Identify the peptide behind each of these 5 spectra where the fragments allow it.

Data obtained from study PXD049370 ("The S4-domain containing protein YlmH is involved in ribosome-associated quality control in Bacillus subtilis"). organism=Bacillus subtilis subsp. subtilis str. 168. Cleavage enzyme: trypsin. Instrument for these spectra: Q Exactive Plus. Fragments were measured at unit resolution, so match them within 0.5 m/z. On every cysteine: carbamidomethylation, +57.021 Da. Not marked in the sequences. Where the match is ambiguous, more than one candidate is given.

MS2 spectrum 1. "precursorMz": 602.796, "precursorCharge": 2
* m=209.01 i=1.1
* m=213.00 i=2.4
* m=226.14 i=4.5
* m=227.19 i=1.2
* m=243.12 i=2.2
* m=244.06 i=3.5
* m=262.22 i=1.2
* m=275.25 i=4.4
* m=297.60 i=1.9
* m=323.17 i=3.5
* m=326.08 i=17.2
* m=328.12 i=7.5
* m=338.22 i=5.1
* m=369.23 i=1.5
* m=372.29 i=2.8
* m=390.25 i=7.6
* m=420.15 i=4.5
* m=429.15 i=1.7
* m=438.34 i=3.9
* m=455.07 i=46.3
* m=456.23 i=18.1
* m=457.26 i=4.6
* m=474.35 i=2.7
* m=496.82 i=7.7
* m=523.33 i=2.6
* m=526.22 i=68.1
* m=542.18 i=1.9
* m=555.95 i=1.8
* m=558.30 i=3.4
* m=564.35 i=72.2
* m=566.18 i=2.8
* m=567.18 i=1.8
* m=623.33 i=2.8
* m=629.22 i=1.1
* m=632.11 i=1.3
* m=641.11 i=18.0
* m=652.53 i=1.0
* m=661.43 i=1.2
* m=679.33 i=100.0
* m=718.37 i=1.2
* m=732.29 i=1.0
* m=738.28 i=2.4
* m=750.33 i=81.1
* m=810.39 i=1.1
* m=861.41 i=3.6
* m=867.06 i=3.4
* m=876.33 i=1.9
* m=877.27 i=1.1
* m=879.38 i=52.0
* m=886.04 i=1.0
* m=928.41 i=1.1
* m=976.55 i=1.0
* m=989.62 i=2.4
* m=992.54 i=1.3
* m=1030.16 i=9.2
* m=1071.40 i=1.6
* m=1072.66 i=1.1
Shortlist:
1. [Formyl]-ALLEADPEYR (confidence 0.90)
Bonds covered: 8 of 9 | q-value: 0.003 | Organism: Bacillus subtilis
Peak identities:
* m=209.01 i=1.1 = none
* m=213.00 i=2.4 = b2
* m=226.14 i=4.5 = none
* m=227.19 i=1.2 = none
* m=243.12 i=2.2 = none
* m=244.06 i=3.5 = none
* m=262.22 i=1.2 = none
* m=275.25 i=4.4 = none
* m=297.60 i=1.9 = none
* m=323.17 i=3.5 = none
* m=326.08 i=17.2 = b3
* m=328.12 i=7.5 = none
* m=338.22 i=5.1 = y2
* m=369.23 i=1.5 = none
* m=372.29 i=2.8 = none
* m=390.25 i=7.6 = none
* m=420.15 i=4.5 = none
* m=429.15 i=1.7 = none
* m=438.34 i=3.9 = none
* m=455.07 i=46.3 = b4
* m=456.23 i=18.1 = b4 isotope
* m=457.26 i=4.6 = none
* m=474.35 i=2.7 = none
* m=496.82 i=7.7 = y8^2
* m=523.33 i=2.6 = none
* m=526.22 i=68.1 = b5
* m=542.18 i=1.9 = none
* m=555.95 i=1.8 = none
* m=558.30 i=3.4 = none
* m=564.35 i=72.2 = y4
* m=566.18 i=2.8 = none
* m=567.18 i=1.8 = none
* m=623.33 i=2.8 = b6-H2O
* m=629.22 i=1.1 = none
* m=632.11 i=1.3 = none
* m=641.11 i=18.0 = b6
* m=652.53 i=1.0 = none
* m=661.43 i=1.2 = none
* m=679.33 i=100.0 = y5
* m=718.37 i=1.2 = none
* m=732.29 i=1.0 = none
* m=738.28 i=2.4 = b7
* m=750.33 i=81.1 = y6
* m=810.39 i=1.1 = none
* m=861.41 i=3.6 = y7-H2O
* m=867.06 i=3.4 = none
* m=876.33 i=1.9 = none
* m=877.27 i=1.1 = none
* m=879.38 i=52.0 = y7
* m=886.04 i=1.0 = none
* m=928.41 i=1.1 = none
* m=976.55 i=1.0 = none
* m=989.62 i=2.4 = none
* m=992.54 i=1.3 = none
* m=1030.16 i=9.2 = b9
* m=1071.40 i=1.6 = none
* m=1072.66 i=1.1 = none

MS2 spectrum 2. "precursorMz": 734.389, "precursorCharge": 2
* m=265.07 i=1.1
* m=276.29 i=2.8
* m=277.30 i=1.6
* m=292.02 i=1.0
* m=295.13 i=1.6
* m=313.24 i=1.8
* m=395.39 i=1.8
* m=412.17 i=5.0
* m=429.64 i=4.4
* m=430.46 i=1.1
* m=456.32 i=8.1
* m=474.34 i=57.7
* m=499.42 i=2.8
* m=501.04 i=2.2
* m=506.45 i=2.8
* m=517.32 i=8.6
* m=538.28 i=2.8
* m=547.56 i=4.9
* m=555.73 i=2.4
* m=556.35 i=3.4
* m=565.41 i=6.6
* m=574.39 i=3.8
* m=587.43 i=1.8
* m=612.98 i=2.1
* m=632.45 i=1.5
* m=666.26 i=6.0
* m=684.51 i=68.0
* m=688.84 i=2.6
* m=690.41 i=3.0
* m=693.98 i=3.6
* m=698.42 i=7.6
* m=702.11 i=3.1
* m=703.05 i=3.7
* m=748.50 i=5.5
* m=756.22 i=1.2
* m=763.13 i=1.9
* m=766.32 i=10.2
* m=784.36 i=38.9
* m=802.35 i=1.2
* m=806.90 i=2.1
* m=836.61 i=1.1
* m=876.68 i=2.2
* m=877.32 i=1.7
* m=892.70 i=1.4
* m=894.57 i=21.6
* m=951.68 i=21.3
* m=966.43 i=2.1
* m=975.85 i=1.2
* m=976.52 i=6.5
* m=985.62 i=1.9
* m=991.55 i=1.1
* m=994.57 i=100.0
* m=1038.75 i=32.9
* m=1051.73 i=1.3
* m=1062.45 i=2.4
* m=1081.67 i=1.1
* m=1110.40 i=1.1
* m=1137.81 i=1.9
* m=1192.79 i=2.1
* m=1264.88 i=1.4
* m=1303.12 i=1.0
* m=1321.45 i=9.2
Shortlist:
1. [Formyl]-SGASVSGPIPLPTEK (confidence 0.85)
Bonds covered: 8 of 14 | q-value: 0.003 | Organism: Bacillus subtilis
Peak identities:
* m=265.07 i=1.1 = none
* m=276.29 i=2.8 = y2
* m=277.30 i=1.6 = none
* m=292.02 i=1.0 = none
* m=295.13 i=1.6 = none
* m=313.24 i=1.8 = none
* m=395.39 i=1.8 = none
* m=412.17 i=5.0 = b5-H2O
* m=429.64 i=4.4 = none
* m=430.46 i=1.1 = none
* m=456.32 i=8.1 = y4-H2O
* m=474.34 i=57.7 = y4
* m=499.42 i=2.8 = b6-H2O
* m=501.04 i=2.2 = none
* m=506.45 i=2.8 = none
* m=517.32 i=8.6 = b6
* m=538.28 i=2.8 = none
* m=547.56 i=4.9 = none
* m=555.73 i=2.4 = none
* m=556.35 i=3.4 = b7-H2O
* m=565.41 i=6.6 = none
* m=574.39 i=3.8 = b7
* m=587.43 i=1.8 = y5
* m=612.98 i=2.1 = y12^2
* m=632.45 i=1.5 = none
* m=666.26 i=6.0 = none
* m=684.51 i=68.0 = y6
* m=688.84 i=2.6 = none
* m=690.41 i=3.0 = none
* m=693.98 i=3.6 = none
* m=698.42 i=7.6 = none
* m=702.11 i=3.1 = none
* m=703.05 i=3.7 = none
* m=748.50 i=5.5 = none
* m=756.22 i=1.2 = none
* m=763.13 i=1.9 = none
* m=766.32 i=10.2 = b9-H2O
* m=784.36 i=38.9 = b9
* m=802.35 i=1.2 = none
* m=806.90 i=2.1 = none
* m=836.61 i=1.1 = none
* m=876.68 i=2.2 = y8-H2O
* m=877.32 i=1.7 = none
* m=892.70 i=1.4 = none
* m=894.57 i=21.6 = y8
* m=951.68 i=21.3 = y9
* m=966.43 i=2.1 = none
* m=975.85 i=1.2 = none
* m=976.52 i=6.5 = b11-H2O
* m=985.62 i=1.9 = none
* m=991.55 i=1.1 = none
* m=994.57 i=100.0 = b11
* m=1038.75 i=32.9 = y10
* m=1051.73 i=1.3 = none
* m=1062.45 i=2.4 = none
* m=1081.67 i=1.1 = none
* m=1110.40 i=1.1 = none
* m=1137.81 i=1.9 = none
* m=1192.79 i=2.1 = b13
* m=1264.88 i=1.4 = none
* m=1303.12 i=1.0 = none
* m=1321.45 i=9.2 = none

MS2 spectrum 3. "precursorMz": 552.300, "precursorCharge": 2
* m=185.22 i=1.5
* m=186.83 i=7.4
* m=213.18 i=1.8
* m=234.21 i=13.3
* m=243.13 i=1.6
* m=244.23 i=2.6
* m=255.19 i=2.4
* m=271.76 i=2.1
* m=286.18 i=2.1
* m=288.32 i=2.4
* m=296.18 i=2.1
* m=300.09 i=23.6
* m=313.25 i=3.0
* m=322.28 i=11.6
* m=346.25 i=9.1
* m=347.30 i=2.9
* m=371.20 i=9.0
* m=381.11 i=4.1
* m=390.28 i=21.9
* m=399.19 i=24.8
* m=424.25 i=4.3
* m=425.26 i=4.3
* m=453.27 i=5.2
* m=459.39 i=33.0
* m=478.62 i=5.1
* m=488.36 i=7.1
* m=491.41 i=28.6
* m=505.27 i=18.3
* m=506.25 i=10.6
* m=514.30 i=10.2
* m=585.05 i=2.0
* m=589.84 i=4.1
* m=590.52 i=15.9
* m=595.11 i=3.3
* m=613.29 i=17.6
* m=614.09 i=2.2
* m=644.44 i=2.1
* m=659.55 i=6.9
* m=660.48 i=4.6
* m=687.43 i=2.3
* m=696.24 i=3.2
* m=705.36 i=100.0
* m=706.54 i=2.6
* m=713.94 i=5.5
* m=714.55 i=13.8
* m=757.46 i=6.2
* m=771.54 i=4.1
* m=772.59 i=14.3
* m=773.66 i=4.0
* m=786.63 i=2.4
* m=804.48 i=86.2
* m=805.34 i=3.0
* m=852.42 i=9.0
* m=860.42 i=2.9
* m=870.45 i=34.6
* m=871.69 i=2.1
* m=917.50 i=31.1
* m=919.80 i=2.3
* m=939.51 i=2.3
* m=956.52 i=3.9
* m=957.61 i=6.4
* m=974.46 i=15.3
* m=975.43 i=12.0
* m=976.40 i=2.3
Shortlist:
1. GEIVDVTGVSK (confidence 0.99)
Bonds covered: 9 of 10 | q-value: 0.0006 | Organism: Bacillus subtilis | Specificity: one end was not made by the enzyme
Peak identities:
* m=185.22 i=1.5 = none
* m=186.83 i=7.4 = none
* m=213.18 i=1.8 = none
* m=234.21 i=13.3 = y2
* m=243.13 i=1.6 = none
* m=244.23 i=2.6 = none
* m=255.19 i=2.4 = none
* m=271.76 i=2.1 = none
* m=286.18 i=2.1 = none
* m=288.32 i=2.4 = none
* m=296.18 i=2.1 = none
* m=300.09 i=23.6 = b3
* m=313.25 i=3.0 = none
* m=322.28 i=11.6 = none
* m=346.25 i=9.1 = none
* m=347.30 i=2.9 = none
* m=371.20 i=9.0 = a4
* m=381.11 i=4.1 = none
* m=390.28 i=21.9 = y4
* m=399.19 i=24.8 = b4
* m=424.25 i=4.3 = none
* m=425.26 i=4.3 = none
* m=453.27 i=5.2 = none
* m=459.39 i=33.0 = y9^2
* m=478.62 i=5.1 = none
* m=488.36 i=7.1 = none
* m=491.41 i=28.6 = y5
* m=505.27 i=18.3 = none
* m=506.25 i=10.6 = none
* m=514.30 i=10.2 = b5
* m=585.05 i=2.0 = none
* m=589.84 i=4.1 = none
* m=590.52 i=15.9 = y6
* m=595.11 i=3.3 = none
* m=613.29 i=17.6 = b6
* m=614.09 i=2.2 = b6 isotope
* m=644.44 i=2.1 = none
* m=659.55 i=6.9 = none
* m=660.48 i=4.6 = none
* m=687.43 i=2.3 = y7-H2O
* m=696.24 i=3.2 = none
* m=705.36 i=100.0 = y7
* m=706.54 i=2.6 = y7 isotope
* m=713.94 i=5.5 = none
* m=714.55 i=13.8 = none
* m=757.46 i=6.2 = none
* m=771.54 i=4.1 = b8
* m=772.59 i=14.3 = none
* m=773.66 i=4.0 = none
* m=786.63 i=2.4 = none
* m=804.48 i=86.2 = y8
* m=805.34 i=3.0 = y8 isotope
* m=852.42 i=9.0 = b9-H2O
* m=860.42 i=2.9 = none
* m=870.45 i=34.6 = b9
* m=871.69 i=2.1 = none
* m=917.50 i=31.1 = y9
* m=919.80 i=2.3 = none
* m=939.51 i=2.3 = b10-H2O
* m=956.52 i=3.9 = none
* m=957.61 i=6.4 = b10
* m=974.46 i=15.3 = none
* m=975.43 i=12.0 = none
* m=976.40 i=2.3 = none

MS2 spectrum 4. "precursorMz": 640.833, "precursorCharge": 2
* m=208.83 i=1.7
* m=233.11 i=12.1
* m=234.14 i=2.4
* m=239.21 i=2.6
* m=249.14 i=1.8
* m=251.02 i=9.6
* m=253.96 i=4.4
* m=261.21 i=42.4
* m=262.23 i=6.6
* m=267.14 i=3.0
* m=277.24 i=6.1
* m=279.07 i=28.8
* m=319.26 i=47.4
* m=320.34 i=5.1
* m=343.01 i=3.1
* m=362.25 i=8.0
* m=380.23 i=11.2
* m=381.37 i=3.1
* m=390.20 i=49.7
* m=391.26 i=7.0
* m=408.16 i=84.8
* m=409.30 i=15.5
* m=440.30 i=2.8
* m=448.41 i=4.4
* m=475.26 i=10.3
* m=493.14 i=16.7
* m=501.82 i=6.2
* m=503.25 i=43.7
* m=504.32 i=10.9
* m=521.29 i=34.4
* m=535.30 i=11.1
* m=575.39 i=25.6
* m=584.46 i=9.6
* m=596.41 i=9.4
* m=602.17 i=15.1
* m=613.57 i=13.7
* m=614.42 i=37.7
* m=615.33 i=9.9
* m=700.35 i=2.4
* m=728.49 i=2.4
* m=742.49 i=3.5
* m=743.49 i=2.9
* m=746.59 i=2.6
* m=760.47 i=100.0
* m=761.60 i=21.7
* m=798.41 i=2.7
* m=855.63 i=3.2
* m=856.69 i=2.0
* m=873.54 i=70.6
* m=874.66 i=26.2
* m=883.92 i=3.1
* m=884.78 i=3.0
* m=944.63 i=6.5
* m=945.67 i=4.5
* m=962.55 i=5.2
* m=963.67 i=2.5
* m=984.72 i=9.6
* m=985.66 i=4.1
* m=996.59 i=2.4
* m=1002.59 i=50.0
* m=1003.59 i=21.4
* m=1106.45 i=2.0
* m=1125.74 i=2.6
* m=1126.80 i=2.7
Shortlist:
1. [Formyl]-LHELKPSEGSR (confidence 0.80)
Peak identities:
* m=208.83 i=1.7 = none
* m=233.11 i=12.1 = none
* m=234.14 i=2.4 = none
* m=239.21 i=2.6 = none
* m=249.14 i=1.8 = none
* m=251.02 i=9.6 = none
* m=253.96 i=4.4 = none
* m=261.21 i=42.4 = b2-H2O
* m=262.23 i=6.6 = y2
* m=267.14 i=3.0 = none
* m=277.24 i=6.1 = none
* m=279.07 i=28.8 = b2
* m=319.26 i=47.4 = y3
* m=320.34 i=5.1 = none
* m=343.01 i=3.1 = none
* m=362.25 i=8.0 = none
* m=380.23 i=11.2 = a3
* m=381.37 i=3.1 = none
* m=390.20 i=49.7 = b3-H2O
* m=391.26 i=7.0 = none
* m=408.16 i=84.8 = b3
* m=409.30 i=15.5 = b3 isotope
* m=440.30 i=2.8 = none
* m=448.41 i=4.4 = y4
* m=475.26 i=10.3 = none
* m=493.14 i=16.7 = none
* m=501.82 i=6.2 = none
* m=503.25 i=43.7 = b4-H2O
* m=504.32 i=10.9 = b4-H2O isotope
* m=521.29 i=34.4 = b4
* m=535.30 i=11.1 = y5
* m=575.39 i=25.6 = none
* m=584.46 i=9.6 = none
* m=596.41 i=9.4 = none
* m=602.17 i=15.1 = none
* m=613.57 i=13.7 = none
* m=614.42 i=37.7 = none
* m=615.33 i=9.9 = none
* m=700.35 i=2.4 = none
* m=728.49 i=2.4 = b6-H2O
* m=742.49 i=3.5 = y7-H2O
* m=743.49 i=2.9 = none
* m=746.59 i=2.6 = b6
* m=760.47 i=100.0 = y7
* m=761.60 i=21.7 = y7 isotope
* m=798.41 i=2.7 = none
* m=855.63 i=3.2 = y8-H2O
* m=856.69 i=2.0 = y8-H2O isotope
* m=873.54 i=70.6 = y8
* m=874.66 i=26.2 = y8 isotope
* m=883.92 i=3.1 = none
* m=884.78 i=3.0 = none
* m=944.63 i=6.5 = b8-H2O
* m=945.67 i=4.5 = none
* m=962.55 i=5.2 = b8
* m=963.67 i=2.5 = b8 isotope
* m=984.72 i=9.6 = none
* m=985.66 i=4.1 = none
* m=996.59 i=2.4 = none
* m=1002.59 i=50.0 = y9
* m=1003.59 i=21.4 = y9 isotope
* m=1106.45 i=2.0 = none
* m=1125.74 i=2.6 = none
* m=1126.80 i=2.7 = none

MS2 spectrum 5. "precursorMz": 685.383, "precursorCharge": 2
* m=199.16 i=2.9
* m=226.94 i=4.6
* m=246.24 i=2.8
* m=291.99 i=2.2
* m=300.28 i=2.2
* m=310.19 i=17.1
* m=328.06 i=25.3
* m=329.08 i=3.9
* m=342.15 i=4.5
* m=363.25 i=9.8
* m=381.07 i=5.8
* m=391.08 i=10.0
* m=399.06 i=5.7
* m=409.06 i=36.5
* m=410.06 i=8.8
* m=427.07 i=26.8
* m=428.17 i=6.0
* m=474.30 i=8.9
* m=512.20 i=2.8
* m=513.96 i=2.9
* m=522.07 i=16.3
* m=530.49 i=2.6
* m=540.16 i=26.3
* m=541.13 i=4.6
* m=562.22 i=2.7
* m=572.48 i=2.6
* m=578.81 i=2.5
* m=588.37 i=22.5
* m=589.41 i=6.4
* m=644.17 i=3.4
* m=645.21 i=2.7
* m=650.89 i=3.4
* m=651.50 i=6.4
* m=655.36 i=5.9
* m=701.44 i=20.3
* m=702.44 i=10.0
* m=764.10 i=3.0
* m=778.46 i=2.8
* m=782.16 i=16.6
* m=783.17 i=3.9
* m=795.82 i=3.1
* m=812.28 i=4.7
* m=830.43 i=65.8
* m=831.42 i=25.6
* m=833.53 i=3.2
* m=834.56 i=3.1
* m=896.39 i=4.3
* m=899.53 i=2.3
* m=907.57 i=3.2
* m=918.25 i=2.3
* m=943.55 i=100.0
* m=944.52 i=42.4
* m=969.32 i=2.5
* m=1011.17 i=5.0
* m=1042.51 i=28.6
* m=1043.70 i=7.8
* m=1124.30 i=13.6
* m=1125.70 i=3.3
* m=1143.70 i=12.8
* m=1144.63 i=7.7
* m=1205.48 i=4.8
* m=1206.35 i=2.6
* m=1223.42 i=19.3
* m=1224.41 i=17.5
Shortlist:
1. [Delta:H(2)C(2)]-EATVLELNDLVK (confidence 0.90)
Bonds covered: 9 of 11 | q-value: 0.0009 | Organism: Bacillus subtilis
Peak identities:
* m=199.16 i=2.9 = a2
* m=226.94 i=4.6 = b2
* m=246.24 i=2.8 = y2
* m=291.99 i=2.2 = none
* m=300.28 i=2.2 = none
* m=310.19 i=17.1 = b3-H2O
* m=328.06 i=25.3 = b3
* m=329.08 i=3.9 = none
* m=342.15 i=4.5 = none
* m=363.25 i=9.8 = none
* m=381.07 i=5.8 = none
* m=391.08 i=10.0 = none
* m=399.06 i=5.7 = a4
* m=409.06 i=36.5 = b4-H2O
* m=410.06 i=8.8 = b4-H2O isotope
* m=427.07 i=26.8 = b4
* m=428.17 i=6.0 = b4 isotope
* m=474.30 i=8.9 = y4
* m=512.20 i=2.8 = a5
* m=513.96 i=2.9 = none
* m=522.07 i=16.3 = b5-H2O or y9^2
* m=530.49 i=2.6 = none
* m=540.16 i=26.3 = b5
* m=541.13 i=4.6 = b5 isotope
* m=562.22 i=2.7 = none
* m=572.48 i=2.6 = y10^2
* m=578.81 i=2.5 = none
* m=588.37 i=22.5 = y5
* m=589.41 i=6.4 = y5 isotope
* m=644.17 i=3.4 = none
* m=645.21 i=2.7 = none
* m=650.89 i=3.4 = none
* m=651.50 i=6.4 = none
* m=655.36 i=5.9 = none
* m=701.44 i=20.3 = y6
* m=702.44 i=10.0 = y6 isotope
* m=764.10 i=3.0 = none
* m=778.46 i=2.8 = none
* m=782.16 i=16.6 = b7
* m=783.17 i=3.9 = b7 isotope
* m=795.82 i=3.1 = none
* m=812.28 i=4.7 = y7-H2O
* m=830.43 i=65.8 = y7
* m=831.42 i=25.6 = y7 isotope
* m=833.53 i=3.2 = none
* m=834.56 i=3.1 = none
* m=896.39 i=4.3 = b8
* m=899.53 i=2.3 = none
* m=907.57 i=3.2 = none
* m=918.25 i=2.3 = none
* m=943.55 i=100.0 = y8
* m=944.52 i=42.4 = y8 isotope
* m=969.32 i=2.5 = none
* m=1011.17 i=5.0 = none
* m=1042.51 i=28.6 = y9
* m=1043.70 i=7.8 = y9 isotope
* m=1124.30 i=13.6 = b10
* m=1125.70 i=3.3 = y10-H2O
* m=1143.70 i=12.8 = y10
* m=1144.63 i=7.7 = y10 isotope
* m=1205.48 i=4.8 = b11-H2O
* m=1206.35 i=2.6 = b11-H2O isotope
* m=1223.42 i=19.3 = b11
* m=1224.41 i=17.5 = b11 isotope